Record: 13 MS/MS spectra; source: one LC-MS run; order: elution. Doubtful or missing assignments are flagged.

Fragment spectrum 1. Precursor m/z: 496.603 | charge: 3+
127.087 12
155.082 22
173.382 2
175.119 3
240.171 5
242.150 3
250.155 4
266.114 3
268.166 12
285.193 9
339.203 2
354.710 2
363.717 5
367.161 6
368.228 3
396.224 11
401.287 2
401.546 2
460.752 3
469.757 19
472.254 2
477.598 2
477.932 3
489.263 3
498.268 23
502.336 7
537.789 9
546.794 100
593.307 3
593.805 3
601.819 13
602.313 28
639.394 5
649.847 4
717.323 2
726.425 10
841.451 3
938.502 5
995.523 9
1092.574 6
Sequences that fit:
* GPLQPGPDSHTLIR, 99%
Matched peaks:
127.087 12 a2
155.082 22 b2
173.382 2 ?
175.119 3 y1
240.171 5 a3
242.150 3 int LQ
250.155 4 b3-H2O
266.114 3 ?
268.166 12 b3
285.193 9 ?
339.203 2 int PLQ
354.710 2 y6-H2O++
363.717 5 y6++
367.161 6 int PGPD
368.228 3 a4
396.224 11 b4
401.287 2 y3
401.546 2 ?
460.752 3 y8-H2O++
469.757 19 y8++
472.254 2 ?
477.598 2 y13+++
477.932 3 y13+++ isotope
489.263 3 y9-H2O++
498.268 23 y9++
502.336 7 y4
537.789 9 y10-H2O++
546.794 100 y10++
593.307 3 ?
593.805 3 ?
601.819 13 y11-H2O++
602.313 28 y11-NH3++
639.394 5 y5
649.847 4 ?
717.323 2 ?
726.425 10 y6
841.451 3 y7
938.502 5 y8
995.523 9 y9
1092.574 6 y10

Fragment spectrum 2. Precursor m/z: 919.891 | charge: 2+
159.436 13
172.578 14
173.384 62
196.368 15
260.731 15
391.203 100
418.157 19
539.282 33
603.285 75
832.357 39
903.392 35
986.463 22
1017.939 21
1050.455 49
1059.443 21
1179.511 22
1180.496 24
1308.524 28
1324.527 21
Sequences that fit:
* ISDSQEEFANDPDPM[Oxidation]K, 90%
Matched peaks:
159.436 13 ?
172.578 14 ?
173.384 62 ?
196.368 15 ?
260.731 15 ?
391.203 100 y3
418.157 19 int SDSQ
539.282 33 y5-CH4SO
603.285 75 y5
832.357 39 y7
903.392 35 y8
986.463 22 y9-CH4SO
1017.939 21 ?
1050.455 49 y9
1059.443 21 ?
1179.511 22 y10
1180.496 24 ?
1308.524 28 ?
1324.527 21 ?

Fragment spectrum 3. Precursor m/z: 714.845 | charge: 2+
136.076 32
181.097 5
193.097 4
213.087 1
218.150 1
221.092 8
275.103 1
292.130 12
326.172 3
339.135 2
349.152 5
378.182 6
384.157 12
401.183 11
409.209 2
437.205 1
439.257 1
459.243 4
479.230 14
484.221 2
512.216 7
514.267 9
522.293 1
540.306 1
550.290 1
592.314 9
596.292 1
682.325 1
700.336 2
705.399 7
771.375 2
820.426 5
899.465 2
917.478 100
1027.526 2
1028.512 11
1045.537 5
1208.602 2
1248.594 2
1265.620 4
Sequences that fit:
* YGYQPDIITC[Carbamidomethyl]AK, 99%
Matched peaks:
136.076 32 Y immonium
181.097 5 ?
193.097 4 a2
213.087 1 int PD
218.150 1 y2
221.092 8 b2
275.103 1 ?
292.130 12 int YQ
326.172 3 int PDI
339.135 2 ?
349.152 5 int GYQ
378.182 6 y3
384.157 12 b3
401.183 11 ?
409.209 2 ?
437.205 1 ?
439.257 1 int PDII
459.243 4 y8++
479.230 14 y4
484.221 2 a4
512.216 7 b4
514.267 9 y9-H2O++
522.293 1 ?
540.306 1 int PDIIT
550.290 1 ?
592.314 9 y5
596.292 1 y10-NH3++
682.325 1 ?
700.336 2 int PDIITC[Carbamidomethyl]
705.399 7 y6
771.375 2 ?
820.426 5 y7
899.465 2 y8-H2O
917.478 100 y8
1027.526 2 y9-H2O
1028.512 11 y9-NH3
1045.537 5 y9
1208.602 2 y10
1248.594 2 y11-NH3
1265.620 4 y11

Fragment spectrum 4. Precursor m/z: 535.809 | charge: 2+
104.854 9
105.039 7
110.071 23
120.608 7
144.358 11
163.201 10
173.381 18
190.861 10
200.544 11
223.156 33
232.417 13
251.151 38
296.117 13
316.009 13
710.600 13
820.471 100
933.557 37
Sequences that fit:
* HLGASFIVAR, 60%
* anything else, 40%
Matched peaks:
104.854 9 ?
105.039 7 ?
110.071 23 H immonium
120.608 7 ?
144.358 11 ?
163.201 10 ?
173.381 18 ?
190.861 10 ?
200.544 11 ?
223.156 33 a2
232.417 13 ?
251.151 38 b2
296.117 13 ?
316.009 13 ?
710.600 13 ?
820.471 100 y8
933.557 37 y9

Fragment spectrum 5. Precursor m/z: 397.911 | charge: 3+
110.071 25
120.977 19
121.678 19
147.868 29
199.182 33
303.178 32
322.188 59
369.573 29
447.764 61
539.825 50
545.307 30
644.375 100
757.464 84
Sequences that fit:
* ILAHLVELAGR, 99%
Matched peaks:
110.071 25 H immonium
120.977 19 ?
121.678 19 ?
147.868 29 ?
199.182 33 a2
303.178 32 y3
322.188 59 int LAH
369.573 29 ?
447.764 61 y8++
539.825 50 y10++
545.307 30 y5
644.375 100 y6
757.464 84 y7

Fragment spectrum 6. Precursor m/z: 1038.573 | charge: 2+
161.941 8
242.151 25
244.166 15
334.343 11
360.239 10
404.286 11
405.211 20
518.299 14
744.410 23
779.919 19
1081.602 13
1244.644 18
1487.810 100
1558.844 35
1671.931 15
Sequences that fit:
* AVAYIAPGKVEIQTIDYPK, 90%
Matched peaks:
161.941 8 ?
242.151 25 b3
244.166 15 y2
334.343 11 ?
360.239 10 ?
404.286 11 ?
405.211 20 b4
518.299 14 b5
744.410 23 y13++
779.919 19 y14++
1081.602 13 b11-H2O
1244.644 18 ?
1487.810 100 y13
1558.844 35 y14
1671.931 15 y15

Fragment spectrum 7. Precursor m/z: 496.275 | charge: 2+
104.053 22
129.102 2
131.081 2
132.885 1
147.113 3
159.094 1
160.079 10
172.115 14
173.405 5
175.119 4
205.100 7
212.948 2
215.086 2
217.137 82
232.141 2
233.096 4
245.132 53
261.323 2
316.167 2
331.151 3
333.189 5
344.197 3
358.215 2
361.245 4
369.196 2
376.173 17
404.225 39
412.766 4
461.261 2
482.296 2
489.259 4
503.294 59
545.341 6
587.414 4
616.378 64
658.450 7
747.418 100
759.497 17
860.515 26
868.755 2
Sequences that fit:
* MLMLVATGR, 99%
Matched peaks:
104.053 22 M immonium
129.102 2 ?
131.081 2 ?
132.885 1 ?
147.113 3 ?
159.094 1 ?
160.079 10 ?
172.115 14 ?
173.405 5 ?
175.119 4 y1
205.100 7 ?
212.948 2 ?
215.086 2 ?
217.137 82 a2
232.141 2 y2
233.096 4 ?
245.132 53 b2
261.323 2 ?
316.167 2 ?
331.151 3 ?
333.189 5 y3
344.197 3 ?
358.215 2 int LML
361.245 4 ?
369.196 2 ?
376.173 17 b3
404.225 39 y4
412.766 4 ?
461.261 2 a4
482.296 2 ?
489.259 4 b4
503.294 59 y5
545.341 6 ?
587.414 4 ?
616.378 64 y6
658.450 7 ?
747.418 100 y7
759.497 17 ?
860.515 26 ?
868.755 2 ?
Looks chimeric with: MTTALLTLK (2+), giving y1 147.11, b2 233.10, y3 361.25, y5 587.41, y6 658.45, y7 759.50

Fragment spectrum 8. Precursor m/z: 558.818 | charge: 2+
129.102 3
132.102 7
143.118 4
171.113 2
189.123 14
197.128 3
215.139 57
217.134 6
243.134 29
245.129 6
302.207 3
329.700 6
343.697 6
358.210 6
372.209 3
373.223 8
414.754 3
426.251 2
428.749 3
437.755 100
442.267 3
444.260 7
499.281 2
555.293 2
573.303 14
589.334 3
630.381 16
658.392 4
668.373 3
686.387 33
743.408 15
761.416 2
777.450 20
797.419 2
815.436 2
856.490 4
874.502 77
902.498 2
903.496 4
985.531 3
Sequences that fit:
* LEPFKAELGL, 99%
Matched peaks:
129.102 3 ?
132.102 7 y1
143.118 4 ?
171.113 2 y2-H2O
189.123 14 y2
197.128 3 ?
215.139 57 a2
217.134 6 int PF-CO
243.134 29 b2
245.129 6 int PF
302.207 3 y3
329.700 6 ?
343.697 6 b6++
358.210 6 ?
372.209 3 ?
373.223 8 int PFK
414.754 3 ?
426.251 2 ?
428.749 3 y8-H2O++
437.755 100 y8++
442.267 3 int KAEL
444.260 7 int PFKA
499.281 2 ?
555.293 2 ?
573.303 14 int PFKAE
589.334 3 ?
630.381 16 y6
658.392 4 a6
668.373 3 b6-H2O
686.387 33 b6
743.408 15 ?
761.416 2 ?
777.450 20 y7
797.419 2 b7-H2O
815.436 2 b7
856.490 4 y8-H2O
874.502 77 y8
902.498 2 ?
903.496 4 ?
985.531 3 b9

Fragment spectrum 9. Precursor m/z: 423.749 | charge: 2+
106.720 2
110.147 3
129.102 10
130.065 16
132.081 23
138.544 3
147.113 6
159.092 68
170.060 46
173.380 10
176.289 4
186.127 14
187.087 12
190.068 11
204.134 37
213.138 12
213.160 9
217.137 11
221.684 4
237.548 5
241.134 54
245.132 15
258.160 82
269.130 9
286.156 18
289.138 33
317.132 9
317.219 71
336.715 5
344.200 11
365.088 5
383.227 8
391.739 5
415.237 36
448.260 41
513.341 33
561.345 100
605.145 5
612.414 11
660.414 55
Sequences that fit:
* WVIMLGK, 99%
Matched peaks:
106.720 2 ?
110.147 3 ?
129.102 10 y1-H2O
130.065 16 ?
132.081 23 ?
138.544 3 ?
147.113 6 y1
159.092 68 W immonium
170.060 46 ?
173.380 10 ?
176.289 4 ?
186.127 14 ?
187.087 12 ?
190.068 11 ?
204.134 37 y2
213.138 12 ?
213.160 9 int VI
217.137 11 int IM-CO
221.684 4 ?
237.548 5 ?
241.134 54 ?
245.132 15 int IM
258.160 82 a2
269.130 9 ?
286.156 18 b2
289.138 33 ?
317.132 9 ?
317.219 71 y3
336.715 5 ?
344.200 11 int VIM
365.088 5 ?
383.227 8 ?
391.739 5 ?
415.237 36 prec-NH3++
448.260 41 y4
513.341 33 ?
561.345 100 y5
605.145 5 ?
612.414 11 ?
660.414 55 y6

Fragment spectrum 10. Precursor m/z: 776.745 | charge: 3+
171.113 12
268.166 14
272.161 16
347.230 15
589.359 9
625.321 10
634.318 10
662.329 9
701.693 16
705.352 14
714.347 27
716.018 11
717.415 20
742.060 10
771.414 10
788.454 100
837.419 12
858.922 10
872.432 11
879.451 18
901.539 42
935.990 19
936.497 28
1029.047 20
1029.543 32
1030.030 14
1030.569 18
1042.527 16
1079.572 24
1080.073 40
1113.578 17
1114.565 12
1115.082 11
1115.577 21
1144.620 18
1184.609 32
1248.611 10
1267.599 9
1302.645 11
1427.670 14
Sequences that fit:
* VATWLDRAEAANEIAQEISLK, 99%
Matched peaks:
171.113 12 b2
268.166 14 ?
272.161 16 b3
347.230 15 y3
589.359 9 y5
625.321 10 ?
634.318 10 ?
662.329 9 ?
701.693 16 ?
705.352 14 b13-H2O++
714.347 27 b13++
716.018 11 ?
717.415 20 y6
742.060 10 ?
771.414 10 y7-NH3
788.454 100 y7
837.419 12 ?
858.922 10 ?
872.432 11 ?
879.451 18 y16++
901.539 42 y8
935.990 19 y17++
936.497 28 y17++ isotope
1029.047 20 y18++
1029.543 32 y18++ isotope
1030.030 14 ?
1030.569 18 y9
1042.527 16 b9
1079.572 24 y19++
1080.073 40 y19++ isotope
1113.578 17 b10
1114.565 12 ?
1115.082 11 y20++
1115.577 21 y20++ isotope
1144.620 18 y10
1184.609 32 b11
1248.611 10 ?
1267.599 9 ?
1302.645 11 ?
1427.670 14 b13

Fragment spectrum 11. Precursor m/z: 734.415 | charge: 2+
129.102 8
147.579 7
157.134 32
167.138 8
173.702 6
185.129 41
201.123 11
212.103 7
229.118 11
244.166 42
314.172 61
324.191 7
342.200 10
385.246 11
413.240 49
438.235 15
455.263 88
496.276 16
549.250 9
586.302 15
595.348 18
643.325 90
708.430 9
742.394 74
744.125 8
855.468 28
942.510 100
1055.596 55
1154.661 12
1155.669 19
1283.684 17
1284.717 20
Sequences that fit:
* AIEVLSLVGMPNPK, 99%
Matched peaks:
129.102 8 y1-H2O
147.579 7 ?
157.134 32 a2
167.138 8 ?
173.702 6 ?
185.129 41 b2
201.123 11 int LS
212.103 7 int PN
229.118 11 int EV
244.166 42 y2
314.172 61 b3
324.191 7 ?
342.200 10 ?
385.246 11 a4
413.240 49 b4
438.235 15 y4-NH3
455.263 88 y4
496.276 16 ?
549.250 9 ?
586.302 15 y5
595.348 18 b6-H2O
643.325 90 y6
708.430 9 b7-H2O
742.394 74 y7
744.125 8 ?
855.468 28 ?
942.510 100 y9
1055.596 55 y10
1154.661 12 y11
1155.669 19 ?
1283.684 17 ?
1284.717 20 ?

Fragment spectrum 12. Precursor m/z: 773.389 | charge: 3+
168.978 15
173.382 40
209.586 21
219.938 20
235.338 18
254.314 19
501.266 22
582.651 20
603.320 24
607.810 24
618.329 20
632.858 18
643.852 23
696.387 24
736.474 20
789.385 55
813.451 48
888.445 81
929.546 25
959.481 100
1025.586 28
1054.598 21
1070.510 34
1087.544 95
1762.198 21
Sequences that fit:
* TLEM[Oxidation]ANIVETIQADQDELIR, 60%
* anything else, 40%
Matched peaks:
168.978 15 ?
173.382 40 ?
209.586 21 ?
219.938 20 ?
235.338 18 ?
254.314 19 ?
501.266 22 ?
582.651 20 ?
603.320 24 ?
607.810 24 ?
618.329 20 ?
632.858 18 ?
643.852 23 ?
696.387 24 ?
736.474 20 ?
789.385 55 b7
813.451 48 ?
888.445 81 b8
929.546 25 ?
959.481 100 y8
1025.586 28 ?
1054.598 21 ?
1070.510 34 y9-NH3
1087.544 95 y9
1762.198 21 ?

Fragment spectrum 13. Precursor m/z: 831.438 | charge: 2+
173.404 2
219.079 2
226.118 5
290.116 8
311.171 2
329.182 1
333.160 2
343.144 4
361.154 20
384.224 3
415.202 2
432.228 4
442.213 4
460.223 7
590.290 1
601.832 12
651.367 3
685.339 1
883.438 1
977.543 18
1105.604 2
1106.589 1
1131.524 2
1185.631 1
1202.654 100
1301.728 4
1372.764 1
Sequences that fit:
* SMAAVPQPSFIASSLR, 90%
Matched peaks:
173.404 2 ?
219.079 2 b2
226.118 5 int PQ
290.116 8 b3
311.171 2 ?
329.182 1 ?
333.160 2 a4
343.144 4 b4-H2O
361.154 20 b4
384.224 3 ?
415.202 2 ?
432.228 4 a5
442.213 4 b5-H2O
460.223 7 b5
590.290 1 ?
601.832 12 y11++
651.367 3 y12++
685.339 1 b7
883.438 1 ?
977.543 18 y9
1105.604 2 y10
1106.589 1 ?
1131.524 2 ?
1185.631 1 y11-NH3
1202.654 100 y11
1301.728 4 y12
1372.764 1 y13

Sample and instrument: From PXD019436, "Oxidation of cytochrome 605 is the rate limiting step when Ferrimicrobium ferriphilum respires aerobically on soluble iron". This one is from Ferrimicrobium acidiphilum DSM 19497. Sample conditions: strain: DSM 19497; material: cells. enzyme=trypsin. Spectra were recorded on Orbitrap Fusion using HCD fragmentation.